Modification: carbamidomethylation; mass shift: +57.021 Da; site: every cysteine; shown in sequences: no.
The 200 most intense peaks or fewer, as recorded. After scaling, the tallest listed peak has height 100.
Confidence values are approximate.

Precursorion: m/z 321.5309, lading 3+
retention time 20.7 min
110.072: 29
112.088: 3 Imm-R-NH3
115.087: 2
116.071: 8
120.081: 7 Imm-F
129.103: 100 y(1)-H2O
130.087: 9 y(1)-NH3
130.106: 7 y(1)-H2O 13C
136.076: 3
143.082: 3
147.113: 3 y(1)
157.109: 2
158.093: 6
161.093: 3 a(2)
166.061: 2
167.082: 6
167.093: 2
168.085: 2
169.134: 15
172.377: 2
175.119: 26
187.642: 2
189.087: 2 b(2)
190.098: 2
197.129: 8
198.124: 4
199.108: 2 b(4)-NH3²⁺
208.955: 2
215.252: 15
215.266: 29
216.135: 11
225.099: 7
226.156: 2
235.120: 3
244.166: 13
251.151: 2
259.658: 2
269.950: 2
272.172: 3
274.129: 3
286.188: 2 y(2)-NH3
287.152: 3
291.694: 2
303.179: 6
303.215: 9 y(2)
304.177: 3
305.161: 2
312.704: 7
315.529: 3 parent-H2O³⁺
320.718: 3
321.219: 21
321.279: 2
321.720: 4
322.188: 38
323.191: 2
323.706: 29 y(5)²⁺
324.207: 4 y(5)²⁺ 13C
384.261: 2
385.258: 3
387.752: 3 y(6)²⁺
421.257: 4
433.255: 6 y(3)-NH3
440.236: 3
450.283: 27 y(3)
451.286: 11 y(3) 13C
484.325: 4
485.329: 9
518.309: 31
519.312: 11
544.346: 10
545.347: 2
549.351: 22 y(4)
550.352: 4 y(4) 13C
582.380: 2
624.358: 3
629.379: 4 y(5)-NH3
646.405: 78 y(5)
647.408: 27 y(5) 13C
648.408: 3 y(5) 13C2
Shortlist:
* TSKPVFRK (0.99)
Formula: C44H75N13O11
Bond coverage: 6 of 7
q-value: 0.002
From protein: Transmembrane protein 126A (TMEM126A, Q9H061)
Residues: 151-158
Species: Homo sapiens
Precursor neutral mass: 961.571 Da
Stretches of unproven order: T1-S2

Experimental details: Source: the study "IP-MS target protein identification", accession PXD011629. Experimental condition: material: SDS-PAGE gel band of immunoprecipitate; treatment: immunoprecipitation with monoclonal antibody; extract: antibody pull-down, in-gel digest. For digestion, trypsin was used. These are HCD spectra.